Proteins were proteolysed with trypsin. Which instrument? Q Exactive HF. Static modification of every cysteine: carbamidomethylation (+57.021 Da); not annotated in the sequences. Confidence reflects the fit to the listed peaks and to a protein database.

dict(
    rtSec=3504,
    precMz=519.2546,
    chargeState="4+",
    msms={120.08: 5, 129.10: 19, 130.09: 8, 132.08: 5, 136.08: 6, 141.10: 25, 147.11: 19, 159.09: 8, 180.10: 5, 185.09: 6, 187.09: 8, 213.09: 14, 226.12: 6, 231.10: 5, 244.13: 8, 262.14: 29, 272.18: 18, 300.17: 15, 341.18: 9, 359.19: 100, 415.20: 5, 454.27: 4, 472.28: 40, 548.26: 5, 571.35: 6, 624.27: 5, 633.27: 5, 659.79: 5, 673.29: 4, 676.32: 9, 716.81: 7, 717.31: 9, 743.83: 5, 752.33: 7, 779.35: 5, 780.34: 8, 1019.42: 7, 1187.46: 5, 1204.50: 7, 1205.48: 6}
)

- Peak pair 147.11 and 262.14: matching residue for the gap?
  The step is 115.03; aspartate (D) has residue mass 115.03 and matches it.

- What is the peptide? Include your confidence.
  LWDKDGKECDANAVIPDK (very high, 99%)

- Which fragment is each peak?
  129.10 [y1-H2O] | 130.09 [y1-NH3] | 147.11 [y1] | 159.09 [imm W] | 180.10 [y3^2] | 185.09 [int PD-CO] | 213.09 [int PD] | 244.13 [y2-H2O] | 262.14 [y2] | 272.18 [a2] | 300.17 [b2] | 341.18 [y3-H2O] | 359.19 [y3] | 415.20 [b3] | 454.27 [y4-H2O] | 472.28 [y4] | 571.35 [y5] | 624.27 [b10^2] | 659.79 [b11^2] | 716.81 [b12^2] | 717.31 [b12^2 M+1] | 752.33 [b13^2]
Likely interfering peptide: VM(ox)RDDFVGAAGMNR (3+), giving 548.26 [y5] | 633.27 [b5] | 676.32 [y7] | 780.34 [b6]